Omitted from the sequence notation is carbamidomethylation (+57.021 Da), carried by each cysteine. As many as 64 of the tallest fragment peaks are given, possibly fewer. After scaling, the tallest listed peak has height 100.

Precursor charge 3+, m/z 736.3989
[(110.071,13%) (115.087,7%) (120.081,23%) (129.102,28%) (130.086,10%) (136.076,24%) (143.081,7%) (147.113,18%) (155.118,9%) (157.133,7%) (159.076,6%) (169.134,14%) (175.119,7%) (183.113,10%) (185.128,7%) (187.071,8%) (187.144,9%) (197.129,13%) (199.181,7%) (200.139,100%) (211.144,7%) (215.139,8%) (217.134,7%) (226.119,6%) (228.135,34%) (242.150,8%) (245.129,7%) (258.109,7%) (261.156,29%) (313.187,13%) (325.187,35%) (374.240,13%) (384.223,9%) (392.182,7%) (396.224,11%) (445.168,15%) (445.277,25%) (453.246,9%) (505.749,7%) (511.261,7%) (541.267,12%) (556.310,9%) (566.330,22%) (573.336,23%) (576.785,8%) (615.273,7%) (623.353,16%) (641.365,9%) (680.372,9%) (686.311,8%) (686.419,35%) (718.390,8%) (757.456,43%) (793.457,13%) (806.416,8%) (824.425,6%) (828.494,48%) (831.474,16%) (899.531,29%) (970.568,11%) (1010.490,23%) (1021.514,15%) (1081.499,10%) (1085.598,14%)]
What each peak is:
115.087: internal AA-CO
129.102: y(1)-H2O
130.086: y(1)-NH3
143.081: internal AA
147.113: y(1)
157.133: internal AL-CO
159.076: internal SA
169.134: internal PV-CO
185.128: internal AL
187.071: internal AD
197.129: internal PV
200.139: a(2)
211.144: internal IP
228.135: b(2)
242.150: internal LQ
258.109: internal ADA
261.156: y(2)
313.187: internal ALQ
325.187: b(3)
374.240: y(3)
384.223: internal AALQ
396.224: internal PVQA
445.277: y(4)
453.246: internal PVQAG
556.310: y(5)-NH3
566.330: internal PVQAGL
573.336: y(5)
623.353: b(6)
680.372: b(7)
686.419: y(6)
757.456: y(7)
793.457: b(8)
828.494: y(8)
899.531: y(9)
970.568: y(10)
1085.598: y(11)
Peptide candidates:
1. NIPVQAGLGGGSADAAAALQALNK	secure, 99%
Chemical formula: C94H159N29O32 | Matched intensity: 70% | Observed mass: 2206.175 Da

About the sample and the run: Digestion of the proteins employed trypsin. The fragmentation method was HCD, and the measurements were made on Orbitrap Exploris 480.